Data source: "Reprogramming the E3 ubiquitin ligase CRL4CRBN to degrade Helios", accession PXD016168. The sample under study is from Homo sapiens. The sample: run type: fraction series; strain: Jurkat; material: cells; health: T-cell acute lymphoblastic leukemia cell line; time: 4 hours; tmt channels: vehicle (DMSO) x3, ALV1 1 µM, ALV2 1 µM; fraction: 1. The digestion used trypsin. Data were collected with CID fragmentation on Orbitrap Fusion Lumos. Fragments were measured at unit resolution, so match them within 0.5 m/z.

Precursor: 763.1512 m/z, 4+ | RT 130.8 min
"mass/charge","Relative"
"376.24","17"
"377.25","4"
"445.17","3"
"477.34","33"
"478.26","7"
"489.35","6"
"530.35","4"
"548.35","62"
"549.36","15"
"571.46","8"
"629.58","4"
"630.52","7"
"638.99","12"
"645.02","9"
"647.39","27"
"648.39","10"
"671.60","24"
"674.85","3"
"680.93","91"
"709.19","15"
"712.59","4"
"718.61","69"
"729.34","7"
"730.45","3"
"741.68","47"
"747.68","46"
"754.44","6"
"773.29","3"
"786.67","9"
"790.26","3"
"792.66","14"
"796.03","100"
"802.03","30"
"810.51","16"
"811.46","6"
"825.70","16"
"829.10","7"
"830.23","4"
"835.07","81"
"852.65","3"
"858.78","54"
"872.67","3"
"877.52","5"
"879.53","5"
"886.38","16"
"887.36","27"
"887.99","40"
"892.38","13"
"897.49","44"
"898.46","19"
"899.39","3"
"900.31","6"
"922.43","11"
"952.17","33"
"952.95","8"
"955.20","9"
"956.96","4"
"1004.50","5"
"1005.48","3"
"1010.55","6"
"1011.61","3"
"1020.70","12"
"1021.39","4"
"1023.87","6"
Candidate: [TMT6plex]-SNQVAFQHFQELDEHISYVATK[TMT6plex] [0.99]
Modifications: a TMT 6/10/11-plex tag on the N-terminus and a TMT 6/10/11-plex tag on K22 | Molecular formula: C132[13C]8H211N33[15N]2O41 | Calculated monoisotopic mass: 3048.5711 Da | Explained intensity: 68%
Annotation:
y1+ 376.24
y1+ iso1 377.25
y2+ 477.34
y2+ iso1 478.26
y3-H2O+ 530.35
y3+ 548.35
y3+ iso1 549.36
y9++ 638.99
b9++ 645.02
y4+ 647.39
y4+ iso1 648.39
b15+++ 680.93
b10++ 709.19
b16+++ 718.61
b5+ 729.34
b5+ iso1 730.45
b17+++ 747.68
b18+++ 802.03
y5+ 810.51
y5+ iso1 811.46
b19+++ 835.07
b20+++ 858.78
y6-H2O+ 879.53
b13++ 887.36
b21+++ 892.38
y6+ 897.49
y6+ iso1 898.46
b14++ 952.17
y14++ 955.20
b7+ 1004.50
b7+ iso1 1005.48
y7+ 1010.55
y7+ iso1 1011.61
b15++ 1020.70